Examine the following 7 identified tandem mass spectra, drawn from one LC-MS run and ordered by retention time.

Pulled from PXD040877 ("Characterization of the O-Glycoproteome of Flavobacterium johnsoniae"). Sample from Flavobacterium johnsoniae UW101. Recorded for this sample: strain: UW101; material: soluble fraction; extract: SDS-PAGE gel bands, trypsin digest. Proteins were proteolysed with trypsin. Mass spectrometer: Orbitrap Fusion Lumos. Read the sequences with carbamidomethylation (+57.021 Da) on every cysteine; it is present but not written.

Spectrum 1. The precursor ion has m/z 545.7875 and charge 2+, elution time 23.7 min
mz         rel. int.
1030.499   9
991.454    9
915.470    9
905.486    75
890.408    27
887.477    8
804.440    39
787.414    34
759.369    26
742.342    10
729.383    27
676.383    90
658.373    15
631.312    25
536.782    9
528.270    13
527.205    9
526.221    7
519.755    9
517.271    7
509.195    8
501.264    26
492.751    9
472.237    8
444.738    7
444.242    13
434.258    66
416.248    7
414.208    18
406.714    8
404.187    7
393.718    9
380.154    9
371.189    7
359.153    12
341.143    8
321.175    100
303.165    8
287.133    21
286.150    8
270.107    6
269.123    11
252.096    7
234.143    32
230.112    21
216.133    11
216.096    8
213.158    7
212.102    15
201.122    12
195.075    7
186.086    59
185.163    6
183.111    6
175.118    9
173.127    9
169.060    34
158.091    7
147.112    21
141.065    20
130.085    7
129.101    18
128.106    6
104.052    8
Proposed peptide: ANTQEILSSK (0.99)
Mass error: -5.6 ppm
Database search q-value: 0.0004
Measured neutral mass: 1089.560 Da
Order taken from the database: A1-N2, E5-I6
Matched peaks: 129.101 y1-H2O, 130.085 y1-NH3, 147.112 y1, 158.091 a2, 169.060 b2-NH3, 186.086 b2, 212.102 internal TQ-H2O, 216.096 internal NT, 216.133 y2-H2O, 230.112 internal TQ, 234.143 y2, 269.123 b3-H2O, 270.107 b3-NH3, 287.133 b3, 303.165 y3-H2O, 321.175 y3, 341.143 internal TQE-H2O, 359.153 internal TQE, 371.189 internal QEI, 393.718 y7-H2O++, 416.248 y4-H2O, 434.258 y4, 444.242 y8-H2O++, 444.738 y8-NH3++, 472.237 internal TQEI, 501.264 y9-H2O++, 526.221 b5-H2O, 527.205 b5-NH3, 536.782 precursor-H2O++, 658.373 y6-H2O, 676.383 y6, 787.414 y7-NH3, 804.440 y7, 887.477 y8-H2O, 905.486 y8
Another precursor seems to contribute: VTMQNLNDR [z=2] - 175.118 y1, 201.122 b2, 404.187 y3, 517.271 y4, 631.312 y5, 759.369 y6, 890.408 y7, 991.454 y8

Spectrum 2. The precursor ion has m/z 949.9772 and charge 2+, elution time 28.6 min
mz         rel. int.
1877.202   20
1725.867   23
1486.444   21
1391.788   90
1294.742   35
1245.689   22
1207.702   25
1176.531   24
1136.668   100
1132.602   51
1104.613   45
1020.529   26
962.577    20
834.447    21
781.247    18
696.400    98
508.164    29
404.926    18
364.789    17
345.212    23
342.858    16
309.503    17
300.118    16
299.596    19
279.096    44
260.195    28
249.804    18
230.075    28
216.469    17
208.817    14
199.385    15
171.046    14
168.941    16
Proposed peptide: YDNDPSAPVRPEQGLLK (0.90)
Mass error: -7.1 ppm
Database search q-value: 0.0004
Measured neutral mass: 1897.940 Da
Order taken from the database: Y1-D2, N3-D4, P8-L15, L16-K17
Matched peaks: 230.075 internal DN, 260.195 y2, 279.096 b2, 300.118 internal DPS, 508.164 b4, 696.400 y13++, 1136.668 y10, 1207.702 y11, 1294.742 y12, 1391.788 y13

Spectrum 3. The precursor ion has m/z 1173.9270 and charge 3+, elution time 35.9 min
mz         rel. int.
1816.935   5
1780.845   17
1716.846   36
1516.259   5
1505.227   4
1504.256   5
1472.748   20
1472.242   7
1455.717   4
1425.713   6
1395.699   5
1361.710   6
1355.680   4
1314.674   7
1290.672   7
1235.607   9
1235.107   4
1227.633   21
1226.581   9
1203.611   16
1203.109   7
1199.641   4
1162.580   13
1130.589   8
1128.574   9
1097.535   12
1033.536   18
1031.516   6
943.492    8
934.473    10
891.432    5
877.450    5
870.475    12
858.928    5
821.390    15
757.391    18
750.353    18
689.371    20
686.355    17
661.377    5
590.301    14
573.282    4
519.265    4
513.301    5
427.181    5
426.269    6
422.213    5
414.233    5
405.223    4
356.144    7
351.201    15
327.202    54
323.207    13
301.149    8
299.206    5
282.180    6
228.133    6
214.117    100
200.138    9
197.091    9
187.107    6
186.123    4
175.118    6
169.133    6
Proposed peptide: VNIVSPGPVSTPGLHNAVPEEAKEYLAGATAM(+15.99)QR (0.90)
Mass error: -6.7 ppm
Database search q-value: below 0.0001
Measured neutral mass: 3518.759 Da
Order taken from the database: V1-N2, G7-T11, P12-V18, P19-E21, A22-K23, G28-Q33
Matched peaks: 175.118 y1, 186.123 a2, 187.107 internal VS, 197.091 b2-NH3, 200.138 internal AK, 214.117 b2, 228.133 internal NI, 299.206 a3, 301.149 internal AGAT, 327.202 b3, 351.201 internal PGPV, 356.144 internal PEE, 405.223 internal PGLH, 414.233 internal NIVS, 422.213 internal GLHN, 426.269 b4, 427.181 internal PEEA, 513.301 b5, 519.265 internal PGLHN, 590.301 internal PGLHNA, 686.355 y7-CH4SO, 750.353 y7, 757.391 y8-CH4SO, 821.390 y8, 870.475 b18++, 934.473 y9, 1033.536 y10-CH4SO, 1097.535 y10, 1162.580 y11-CH4SO, 1203.109 y23-CH4SO++, 1203.611 b24-NH3++, 1226.581 y11, 1235.107 y23++, 1235.607 y23++ isotope, 1290.672 y12-CH4SO, 1361.710 y13-CH4SO, 1425.713 y13, 1455.717 y28++, 1472.242 y29-CH4SO++, 1472.748 y29-CH4SO++ isotope, 1504.256 y29++, 1716.846 y16-CH4SO, 1780.845 y16

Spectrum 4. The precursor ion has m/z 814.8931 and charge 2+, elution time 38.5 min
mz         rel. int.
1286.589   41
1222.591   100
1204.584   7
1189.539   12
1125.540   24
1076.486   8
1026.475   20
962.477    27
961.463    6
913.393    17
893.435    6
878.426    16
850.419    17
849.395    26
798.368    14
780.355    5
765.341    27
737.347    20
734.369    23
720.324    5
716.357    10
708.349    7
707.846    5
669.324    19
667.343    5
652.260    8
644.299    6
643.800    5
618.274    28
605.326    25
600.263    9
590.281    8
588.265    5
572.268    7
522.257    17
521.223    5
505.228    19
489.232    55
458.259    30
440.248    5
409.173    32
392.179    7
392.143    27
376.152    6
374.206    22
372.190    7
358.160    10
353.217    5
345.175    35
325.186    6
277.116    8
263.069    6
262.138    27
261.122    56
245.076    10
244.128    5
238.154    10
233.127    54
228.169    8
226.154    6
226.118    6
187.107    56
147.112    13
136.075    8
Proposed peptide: DVKPYLDEFLM(+15.99)DK (0.99)
Mass error: -5.3 ppm
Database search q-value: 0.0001
Measured neutral mass: 1627.772 Da
Order taken from the database: D1-V2
Matched peaks: 136.075 immonium Y, 147.112 y1, 187.107 a2, 244.128 y2-H2O, 262.138 y2, 325.186 b3-H2O, 345.175 y3-CH4SO, 358.160 internal LDE, 374.206 internal PYL, 376.152 internal LM(+15.99)D, 392.143 y3-NH3, 392.179 internal YLD, 409.173 y3, 440.248 b4, 458.259 y4-CH4SO, 489.232 internal PYLD, 505.228 y4-NH3, 521.223 internal YLDE, 522.257 y4, 605.326 y5-CH4SO, 618.274 internal PYLDE, 643.800 y10++, 644.299 y10++ isotope, 669.324 y5, 707.846 y11++, 708.349 y11++ isotope, 734.369 y6-CH4SO, 765.341 internal PYLDEF, 780.355 y6-H2O, 798.368 y6, 849.395 y7-CH4SO, 913.393 y7, 962.477 y8-CH4SO, 1026.475 y8, 1125.540 y9-CH4SO, 1189.539 y9, 1222.591 y10-CH4SO, 1286.589 y10

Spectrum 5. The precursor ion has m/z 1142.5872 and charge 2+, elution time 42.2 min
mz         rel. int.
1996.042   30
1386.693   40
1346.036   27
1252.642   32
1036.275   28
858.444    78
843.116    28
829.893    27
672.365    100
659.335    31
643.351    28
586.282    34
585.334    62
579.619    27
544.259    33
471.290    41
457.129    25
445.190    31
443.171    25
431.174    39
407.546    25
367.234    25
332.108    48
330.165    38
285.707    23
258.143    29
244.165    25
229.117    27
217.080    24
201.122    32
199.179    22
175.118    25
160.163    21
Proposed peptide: VDSELIQLNEATLWSGGPVQK (0.90)
Mass error: -6.5 ppm
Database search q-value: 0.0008
Measured neutral mass: 2283.160 Da
Order taken from the database: V1-E4, I6-L8, N9-L13, P18-K21
Matched peaks: 258.143 y2-NH3, 330.165 internal SEL, 332.108 internal DSE, 431.174 b4, 445.190 internal DSEL, 471.290 y4, 544.259 b5, 585.334 y6, 672.365 y7, 858.444 y8, 1386.693 y13

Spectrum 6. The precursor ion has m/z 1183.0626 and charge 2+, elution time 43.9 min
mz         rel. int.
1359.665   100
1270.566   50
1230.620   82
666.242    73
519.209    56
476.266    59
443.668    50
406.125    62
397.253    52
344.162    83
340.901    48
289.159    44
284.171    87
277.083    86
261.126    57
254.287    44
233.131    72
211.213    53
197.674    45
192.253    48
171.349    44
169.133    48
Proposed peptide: M(+15.99)IM(+15.99)EELNIEYDLAEELLHK (0.90)
Mass error: -5.2 ppm
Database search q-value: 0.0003
Measured neutral mass: 2364.111 Da
Order taken from the database: M1-I2, M3-E5, L6-I8, Y10-L16, H18-K19
Matched peaks: 233.131 a2, 261.126 b2, 284.171 y2, 344.162 b3-CH4SO, 397.253 y3, 406.125 internal M(+15.99)EE, 519.209 internal IM(+15.99)EE, 666.242 b5, 1230.620 y10, 1359.665 y11

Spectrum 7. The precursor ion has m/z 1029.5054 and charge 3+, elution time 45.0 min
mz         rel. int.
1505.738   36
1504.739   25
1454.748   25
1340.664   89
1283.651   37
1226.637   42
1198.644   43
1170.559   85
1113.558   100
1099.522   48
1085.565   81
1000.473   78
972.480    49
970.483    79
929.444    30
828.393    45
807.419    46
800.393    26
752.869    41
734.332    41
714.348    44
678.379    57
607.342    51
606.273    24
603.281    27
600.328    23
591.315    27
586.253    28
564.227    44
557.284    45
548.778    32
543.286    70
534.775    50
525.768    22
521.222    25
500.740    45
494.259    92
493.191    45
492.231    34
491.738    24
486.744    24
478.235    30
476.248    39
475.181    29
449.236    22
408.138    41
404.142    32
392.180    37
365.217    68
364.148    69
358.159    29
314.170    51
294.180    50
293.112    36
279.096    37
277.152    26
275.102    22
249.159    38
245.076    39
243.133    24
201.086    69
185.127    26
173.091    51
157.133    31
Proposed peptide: AEDRNKNTAILYDELGLAEYEAIEAFK (0.99)
Mass error: -9.7 ppm
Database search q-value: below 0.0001
Measured neutral mass: 3085.494 Da
Order taken from the database: A1-E2, D3-N5, Y12-D13, E14-L15, F26-K27
Matched peaks: 157.133 internal AI-CO, 173.091 a2, 185.127 internal AI, 201.086 b2, 243.133 internal EL, 245.076 internal ED, 275.102 internal EY-H2O, 277.152 y2-NH3, 279.096 internal YD, 293.112 internal EY, 294.180 y2, 314.170 internal LAE, 358.159 internal DEL, 364.148 internal AEY, 365.217 y3, 392.180 internal LYD, 408.138 internal YDE, 476.248 y4-H2O, 491.738 b9-H2O++, 492.231 b9-NH3++, 493.191 internal AEYE, 494.259 y4, 500.740 b9++, 521.222 internal LYDE, 557.284 b10++, 586.253 b5, 607.342 y5, 678.379 y6, 714.348 b6, 752.869 b13++, 800.393 a7, 807.419 y7, 828.393 b7, 929.444 b8, 970.483 y8, 972.480 a9, 1000.473 b9, 1085.565 a10, 1099.522 y9, 1113.558 b10, 1170.559 y10, 1198.644 a11, 1226.637 b11, 1283.651 y11, 1340.664 y12, 1504.739 b13, 1505.738 b13 isotope